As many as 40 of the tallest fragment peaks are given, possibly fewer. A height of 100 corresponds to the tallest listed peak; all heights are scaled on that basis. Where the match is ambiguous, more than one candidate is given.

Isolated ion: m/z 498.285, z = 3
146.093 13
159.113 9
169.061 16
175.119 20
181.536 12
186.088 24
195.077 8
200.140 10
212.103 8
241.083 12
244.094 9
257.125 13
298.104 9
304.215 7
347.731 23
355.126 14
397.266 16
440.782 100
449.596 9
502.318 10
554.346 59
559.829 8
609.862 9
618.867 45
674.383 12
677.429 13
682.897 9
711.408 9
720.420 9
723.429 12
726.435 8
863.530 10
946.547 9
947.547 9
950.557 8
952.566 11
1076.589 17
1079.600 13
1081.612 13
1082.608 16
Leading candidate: AGQENISVSK[TMTpro]R 99%
PTMs: a TMTpro tag on K10 | Calculated mass: 1491.8330 Da | Bonds covered: 9 of 10 | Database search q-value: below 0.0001 | Source protein: Sodium/potassium-transporting ATPase subunit alpha-2 (Atp1a2, Q6PIE5) | Location: 433-443 | Neutral mass: 1491.833 Da | Order not fixed by the main ion series: N5-I6
Explained peaks: {"y1": 175.12, "int GQ": 186.09, "int EN": 244.09, "b3": 257.13, "y2^2": 304.22, "y3^2": 347.73, "y4^2": 397.27, "y5^2": 440.78, "y7^2": 554.35, "y8-H2O^2": 609.86, "y8^2": 618.87, "y9-NH3^2": 674.38, "y3-NH3": 677.43, "y9^2": 682.90, "y10^2": 711.41, "y5-NH3": 863.53}

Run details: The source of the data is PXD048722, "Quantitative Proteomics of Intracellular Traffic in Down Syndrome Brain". The sample under study is from Mus musculus. Conditions of this sample: strain: Ts65Dn x B6C3F1 offspring; material: cerebral cortex synaptic fraction; extract: Triton-insoluble synaptic fraction. The protein sample was treated with trypsin for digestion. The measurements were made on Orbitrap Fusion.